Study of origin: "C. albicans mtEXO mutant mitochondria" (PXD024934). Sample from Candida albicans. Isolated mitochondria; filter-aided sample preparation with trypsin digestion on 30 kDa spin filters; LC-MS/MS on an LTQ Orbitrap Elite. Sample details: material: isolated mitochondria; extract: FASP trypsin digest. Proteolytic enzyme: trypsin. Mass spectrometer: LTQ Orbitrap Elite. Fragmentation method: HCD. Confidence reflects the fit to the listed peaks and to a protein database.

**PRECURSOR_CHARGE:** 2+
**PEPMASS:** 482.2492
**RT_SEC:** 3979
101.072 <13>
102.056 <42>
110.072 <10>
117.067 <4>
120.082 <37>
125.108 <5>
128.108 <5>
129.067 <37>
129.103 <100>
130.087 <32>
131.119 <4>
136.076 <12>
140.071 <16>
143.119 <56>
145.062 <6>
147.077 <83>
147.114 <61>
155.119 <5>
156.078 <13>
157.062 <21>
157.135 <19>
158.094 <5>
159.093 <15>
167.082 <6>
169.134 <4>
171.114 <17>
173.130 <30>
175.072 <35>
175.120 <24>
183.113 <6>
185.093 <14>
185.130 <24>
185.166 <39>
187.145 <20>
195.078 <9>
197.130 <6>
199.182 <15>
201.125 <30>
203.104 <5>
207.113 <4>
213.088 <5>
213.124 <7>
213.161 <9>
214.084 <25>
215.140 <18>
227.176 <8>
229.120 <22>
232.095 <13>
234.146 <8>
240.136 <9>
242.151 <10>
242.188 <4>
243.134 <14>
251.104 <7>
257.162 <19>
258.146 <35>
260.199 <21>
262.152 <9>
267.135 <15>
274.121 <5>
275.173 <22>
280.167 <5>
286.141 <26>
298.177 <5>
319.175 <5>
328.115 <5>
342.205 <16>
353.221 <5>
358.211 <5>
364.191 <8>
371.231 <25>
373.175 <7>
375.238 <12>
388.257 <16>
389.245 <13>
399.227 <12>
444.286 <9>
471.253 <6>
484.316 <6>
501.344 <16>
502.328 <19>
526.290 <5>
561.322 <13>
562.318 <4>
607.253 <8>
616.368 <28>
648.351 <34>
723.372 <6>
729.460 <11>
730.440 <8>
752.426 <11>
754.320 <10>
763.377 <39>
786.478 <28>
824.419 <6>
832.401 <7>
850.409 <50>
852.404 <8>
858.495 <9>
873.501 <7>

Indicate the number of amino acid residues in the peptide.
8 residues long.

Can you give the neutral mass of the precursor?
Computed: 962.484 Da. Method: (m/z − 1.00728) × 2.

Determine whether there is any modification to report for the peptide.
No, none to report.

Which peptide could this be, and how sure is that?
LSDSWLSR [0.99]

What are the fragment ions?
{"y1-NH3": 158.094, "Imm-W": 159.093, "a2": 173.130, "y1": 175.120, "b2-H2O": 183.113, "b2": 201.125, "y2": 262.152, "y3-NH3": 358.211, "y3": 375.238, "y4": 561.322, "y5": 648.351, "y6": 763.377, "y7-H2O": 832.401, "y7": 850.409}

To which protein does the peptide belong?
Mitochondrial peculiar membrane protein 1 (CAALFM_CR03120WA, A0A1D8PSE0), residues 62 to 69.

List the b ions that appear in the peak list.
b2.

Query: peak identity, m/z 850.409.
The annotation at m/z 850.409 is y7, which stands for the last 7 residues (SDSWLSR), charge 1+.